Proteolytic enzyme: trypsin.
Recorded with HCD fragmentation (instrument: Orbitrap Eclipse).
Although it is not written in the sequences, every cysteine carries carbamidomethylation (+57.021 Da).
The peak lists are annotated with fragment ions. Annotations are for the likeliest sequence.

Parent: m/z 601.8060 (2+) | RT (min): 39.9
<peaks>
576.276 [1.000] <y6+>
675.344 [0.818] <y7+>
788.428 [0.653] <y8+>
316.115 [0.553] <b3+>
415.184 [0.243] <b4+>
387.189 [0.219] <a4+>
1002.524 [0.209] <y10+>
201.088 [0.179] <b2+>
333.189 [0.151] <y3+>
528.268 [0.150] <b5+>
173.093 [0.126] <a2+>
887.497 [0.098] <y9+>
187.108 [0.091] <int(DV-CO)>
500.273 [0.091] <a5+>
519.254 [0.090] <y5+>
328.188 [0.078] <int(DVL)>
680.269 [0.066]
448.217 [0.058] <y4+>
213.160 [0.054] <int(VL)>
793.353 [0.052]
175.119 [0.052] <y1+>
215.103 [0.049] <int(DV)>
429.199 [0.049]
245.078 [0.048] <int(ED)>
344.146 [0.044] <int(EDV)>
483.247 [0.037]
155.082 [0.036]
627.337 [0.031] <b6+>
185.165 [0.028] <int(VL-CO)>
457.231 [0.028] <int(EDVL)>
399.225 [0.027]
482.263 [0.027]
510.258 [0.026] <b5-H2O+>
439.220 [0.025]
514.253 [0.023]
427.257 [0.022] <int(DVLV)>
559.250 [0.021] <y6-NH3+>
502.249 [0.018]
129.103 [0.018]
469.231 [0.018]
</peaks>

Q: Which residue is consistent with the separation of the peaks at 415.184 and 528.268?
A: Here the gap is 113.084, a match for leucine or isoleucine (L/I) with its residue mass of 113.084.

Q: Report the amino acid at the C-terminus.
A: Arginine, i.e. R.

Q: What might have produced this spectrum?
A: AEDVLVGADSAR (high)

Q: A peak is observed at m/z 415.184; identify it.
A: Peak m/z 415.184 -> b4+: the first 4 residues (AEDV), charge 1+.

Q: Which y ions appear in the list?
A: y1, y3, y4, y5, y6, y7, y8, y9 and y10.